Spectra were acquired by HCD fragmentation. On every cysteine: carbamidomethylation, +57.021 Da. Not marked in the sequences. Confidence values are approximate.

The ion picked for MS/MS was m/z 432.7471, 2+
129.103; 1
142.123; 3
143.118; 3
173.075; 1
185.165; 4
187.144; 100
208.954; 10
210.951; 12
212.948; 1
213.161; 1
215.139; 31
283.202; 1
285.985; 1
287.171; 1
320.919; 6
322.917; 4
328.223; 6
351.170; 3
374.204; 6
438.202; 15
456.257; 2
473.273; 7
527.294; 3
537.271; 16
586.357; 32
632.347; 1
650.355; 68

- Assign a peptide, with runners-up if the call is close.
  TILVSGM[Oxidation]K, 99%

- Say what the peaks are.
    187.144 a2
  650.355 y6
  586.357 y6-CH4SO
  215.139 b2
  537.271 y5
  438.202 y4
  473.273 y5-CH4SO
  328.223 b3
  374.204 y4-CH4SO
  185.165 internal LV-CO
  351.170 y3
  213.161 internal LV
  287.171 y3-CH4SO
  129.103 y1-H2O
  632.347 y6-H2O